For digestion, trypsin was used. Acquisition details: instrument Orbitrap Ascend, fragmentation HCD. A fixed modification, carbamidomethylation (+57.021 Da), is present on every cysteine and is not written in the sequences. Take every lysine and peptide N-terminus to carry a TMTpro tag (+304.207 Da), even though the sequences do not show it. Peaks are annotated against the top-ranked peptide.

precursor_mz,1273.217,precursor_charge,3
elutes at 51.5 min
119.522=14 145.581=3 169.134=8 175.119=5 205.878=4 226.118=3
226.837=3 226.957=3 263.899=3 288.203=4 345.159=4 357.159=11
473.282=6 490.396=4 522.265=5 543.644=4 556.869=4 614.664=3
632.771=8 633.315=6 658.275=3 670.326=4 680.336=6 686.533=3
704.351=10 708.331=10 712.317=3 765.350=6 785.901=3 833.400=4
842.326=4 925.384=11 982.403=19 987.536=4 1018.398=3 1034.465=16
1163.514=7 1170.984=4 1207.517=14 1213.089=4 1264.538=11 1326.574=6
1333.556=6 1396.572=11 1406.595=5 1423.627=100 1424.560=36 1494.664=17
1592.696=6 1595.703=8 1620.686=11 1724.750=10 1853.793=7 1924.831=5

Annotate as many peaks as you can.
175.119 (y1), 288.203 (y2), 473.282 (y4), 633.315 (y5), 704.351 (y6), 833.400 (y7), 1034.465 (y9), 1163.514 (y10), 1326.574 (y11), 1423.627 (y12), 712.317 (y12++), 1494.664 (y13), 1595.703 (y14), 1724.750 (y15), 1853.793 (y16), 1924.831 (y17), 522.265 (b2), 708.331 (b4), 765.350 (b5), 925.384 (b6), 982.403 (b7), 1207.517 (b9), 1264.538 (b10), 1424.560 (b11), 1620.686 (b13), 1406.595 (y12-NH3), 680.336 (a4), 1396.572 (a11), 1592.696 (a13), 226.118 (internal PQ), 345.159 (internal CLA), 357.159 (internal CPV), 670.326 (internal PVCLAE)

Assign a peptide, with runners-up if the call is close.
GCGEGCGPQGCPVCLAEETAPYESNEACGQLR
How sure: confident, 99%

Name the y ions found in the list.
y1, y2, y4, y5, y6, y7, y9, y10, y11, y12, y13, y14, y15, y16 and y17.

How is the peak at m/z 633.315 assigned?
The peak at m/z 633.315 belongs to y5, i.e. the last 5 residues (CGQLR), charge 1+.

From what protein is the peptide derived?
IgGFc-binding protein (FCGBP, Q9Y6R7), residues 5023 to 5054.

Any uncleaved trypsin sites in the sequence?
None present.